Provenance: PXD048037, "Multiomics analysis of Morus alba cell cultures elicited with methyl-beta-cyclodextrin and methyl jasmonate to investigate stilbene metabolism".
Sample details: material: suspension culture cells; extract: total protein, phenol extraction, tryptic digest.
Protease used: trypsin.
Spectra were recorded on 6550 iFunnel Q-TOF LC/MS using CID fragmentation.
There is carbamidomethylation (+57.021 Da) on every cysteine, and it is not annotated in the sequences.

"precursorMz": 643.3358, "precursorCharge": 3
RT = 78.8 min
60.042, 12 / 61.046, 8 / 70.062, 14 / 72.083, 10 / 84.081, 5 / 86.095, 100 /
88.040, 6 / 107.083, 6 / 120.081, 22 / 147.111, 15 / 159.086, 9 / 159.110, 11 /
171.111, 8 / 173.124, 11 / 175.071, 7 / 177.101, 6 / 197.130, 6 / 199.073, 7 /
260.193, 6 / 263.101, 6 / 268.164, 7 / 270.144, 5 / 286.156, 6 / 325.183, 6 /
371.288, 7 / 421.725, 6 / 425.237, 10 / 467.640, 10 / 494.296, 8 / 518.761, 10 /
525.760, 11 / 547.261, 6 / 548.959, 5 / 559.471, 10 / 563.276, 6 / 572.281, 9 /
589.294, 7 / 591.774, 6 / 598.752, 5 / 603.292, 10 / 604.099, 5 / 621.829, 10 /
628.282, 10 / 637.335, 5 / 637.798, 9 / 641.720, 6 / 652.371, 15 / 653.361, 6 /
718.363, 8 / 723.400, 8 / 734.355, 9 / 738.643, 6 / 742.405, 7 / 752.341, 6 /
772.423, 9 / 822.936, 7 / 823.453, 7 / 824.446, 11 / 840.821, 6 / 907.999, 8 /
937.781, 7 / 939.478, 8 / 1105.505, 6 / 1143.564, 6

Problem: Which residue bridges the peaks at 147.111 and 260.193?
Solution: The peaks are 113.082 apart, matching leucine or isoleucine (L/I) with residue mass 113.084.

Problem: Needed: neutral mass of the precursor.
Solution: 1926.986 Da. Working: subtract the proton mass 1.00728 from the m/z, then multiply by 3.

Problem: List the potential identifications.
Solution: ELSLGGEVGFDTASASFIK
Certainty: strong
Other contenders: none

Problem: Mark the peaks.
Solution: 72.08 = V immonium, 84.08 = K-NH3 immonium, 86.10 = L/I immonium, 88.04 = D immonium, 120.08 = F immonium, 147.11 = y1, 171.11 = internal-LG, 260.19 = y2, 263.10 = internal-FD, 425.24 = b4-H2O, 494.30 = y4, 563.28 = y11-H2O 2+, 572.28 = y11 2+, 621.83 = y12 2+, 637.34 = parent-H2O 3+, 652.37 = y6, 723.40 = y7, 734.36 = y15-H2O 2+, 824.45 = y8, 939.48 = y9, 1143.56 = y11